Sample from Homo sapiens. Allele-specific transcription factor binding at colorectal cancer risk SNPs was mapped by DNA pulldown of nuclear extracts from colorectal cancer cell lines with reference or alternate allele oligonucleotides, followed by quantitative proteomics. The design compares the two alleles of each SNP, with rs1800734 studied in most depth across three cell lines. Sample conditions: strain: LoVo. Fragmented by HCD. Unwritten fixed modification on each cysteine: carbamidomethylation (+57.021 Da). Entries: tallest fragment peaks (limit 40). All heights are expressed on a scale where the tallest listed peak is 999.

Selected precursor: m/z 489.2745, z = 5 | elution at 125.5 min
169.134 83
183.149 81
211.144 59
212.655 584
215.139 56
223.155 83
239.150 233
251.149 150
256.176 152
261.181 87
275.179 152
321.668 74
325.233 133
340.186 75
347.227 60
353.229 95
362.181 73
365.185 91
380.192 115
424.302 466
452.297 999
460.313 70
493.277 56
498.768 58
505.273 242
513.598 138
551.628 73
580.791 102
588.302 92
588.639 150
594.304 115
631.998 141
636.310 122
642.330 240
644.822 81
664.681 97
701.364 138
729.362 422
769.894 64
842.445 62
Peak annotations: 505.27 is y4, 642.33 is y5 +H, 321.67 is y5 2+, 729.36 is y6 +S, 365.19 is y6 2+, 842.45 is y7 +I, 580.79 is y10 2+ +GFN, 644.82 is y11 2+ +Q, 701.36 is y12 2+ +I, 769.89 is y13 2+ +H, 513.60 is y13 3+, 594.30 is y15 3+ +EL, 632.00 is y16 3+ +L, 256.18 is b2 +VR, 353.23 is b3 +P, 452.30 is b4 +V, 275.18 is b5 2+ +P, 636.31 is y11-NH3 2+, 239.15 is b2-NH3, 325.23 is a3, 424.30 is a4, 183.15 is internal-PL-CO, 211.14 is internal-PL, 223.16 is internal-LH-CO, 251.15 is internal-LH, 340.19 is internal-PLE, 362.18 is internal-ELH-H2O, 380.19 is internal-ELH, 493.28 is internal-LELH
Best candidate: VRPVPLELHIQGFNISHTQTR (0.99)
Modified residues: none | Formula: C109H176N34O30 | Monoisotopic mass: 2441.3292 Da | Mass error: +2.8 ppm | Observed mass: 2441.336 Da